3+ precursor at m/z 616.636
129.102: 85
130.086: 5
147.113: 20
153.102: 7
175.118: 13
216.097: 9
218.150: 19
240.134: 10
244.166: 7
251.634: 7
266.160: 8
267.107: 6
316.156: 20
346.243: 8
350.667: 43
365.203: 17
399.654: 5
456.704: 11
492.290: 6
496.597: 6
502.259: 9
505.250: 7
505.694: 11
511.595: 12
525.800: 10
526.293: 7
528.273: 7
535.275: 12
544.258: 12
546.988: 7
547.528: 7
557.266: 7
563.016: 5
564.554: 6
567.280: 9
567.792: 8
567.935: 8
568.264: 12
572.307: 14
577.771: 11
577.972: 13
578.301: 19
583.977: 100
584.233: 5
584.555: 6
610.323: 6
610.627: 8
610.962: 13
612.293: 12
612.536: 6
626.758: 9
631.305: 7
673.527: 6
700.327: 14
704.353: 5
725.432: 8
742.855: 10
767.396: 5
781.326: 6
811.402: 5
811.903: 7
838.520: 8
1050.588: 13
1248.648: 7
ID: RAHHES(+79.97)PDLELHKAK
Match confidence: near certain, 99%
Molecular formula: C76H123N26O26P | Calculated mass: 1846.8839 Da | Cleavages seen: 10 of 14 | Organism: Mus musculus | Measured neutral mass: 1846.886 Da
Annotation: 129.102 is y1-H2O, 130.086 is y1-NH3, 147.113 is y1, 218.150 is y2, 251.634 is b4^2+, 266.160 is internal HK, 267.107 is internal HE, 316.156 is b5^2+, 346.243 is y3, 350.667 is b6-H3PO4^2+, 365.203 is b3, 399.654 is b6^2+, 456.704 is b8-H3PO4^2+, 502.259 is b4, 505.694 is b8^2+, 525.800 is y9^2+, 526.293 is y9^2+ M+1, 577.771 is b10-H3PO4^2+, 583.977 is p-H3PO4^3+, 610.627 is p-H2O^3+, 610.962 is p-NH3^3+, 626.758 is b10^2+, 631.305 is b5, 700.327 is b6-H3PO4, 725.432 is y6, 838.520 is y7, 1050.588 is y9, 1248.648 is y11-H3PO4

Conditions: Sampled organism(s): Mus musculus. Sample details: strain: E14TG2a embryonic stem cells; material: nuclear extract; genotype: control (no tagged E2F6); treatment: anti-HA immunoprecipitation. Measured on Q Exactive Plus.